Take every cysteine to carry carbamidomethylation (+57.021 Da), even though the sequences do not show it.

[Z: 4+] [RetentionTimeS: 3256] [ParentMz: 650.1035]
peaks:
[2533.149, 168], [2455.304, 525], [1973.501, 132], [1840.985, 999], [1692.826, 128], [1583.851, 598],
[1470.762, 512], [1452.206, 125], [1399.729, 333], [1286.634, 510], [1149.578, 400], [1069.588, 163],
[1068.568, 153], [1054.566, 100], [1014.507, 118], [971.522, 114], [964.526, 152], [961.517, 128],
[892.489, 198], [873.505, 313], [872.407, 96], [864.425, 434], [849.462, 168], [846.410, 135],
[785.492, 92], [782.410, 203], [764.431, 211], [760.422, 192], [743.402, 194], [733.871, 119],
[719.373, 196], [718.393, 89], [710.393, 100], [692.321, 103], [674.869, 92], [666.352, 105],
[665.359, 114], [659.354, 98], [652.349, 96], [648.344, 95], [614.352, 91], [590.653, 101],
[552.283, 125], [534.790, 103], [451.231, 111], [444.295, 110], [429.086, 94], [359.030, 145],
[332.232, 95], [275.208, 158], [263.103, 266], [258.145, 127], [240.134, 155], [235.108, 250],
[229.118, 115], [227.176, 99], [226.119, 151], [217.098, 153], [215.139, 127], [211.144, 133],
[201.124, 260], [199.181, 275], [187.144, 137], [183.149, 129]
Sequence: AAPPNAATLVKPTSGNSFLQELDKK
ID confidence: high
Chemical formula: C115H189N31O37; Precursor error: -0.5 ppm; Share of listed intensity explained: 14%; Stretches of unproven order: P4-N5, A6-K11, P12-F18, Q20-D23
Ion assignments:
ion	m/z
b3	240.134
y2	275.208
b5	451.231
y5-H2O	614.352
y6	760.422
y14^2	782.410
y7	873.505
y23	2455.304

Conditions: The analysed material came from Candida albicans. The enzyme used for digestion was trypsin. Spectra from Q Exactive.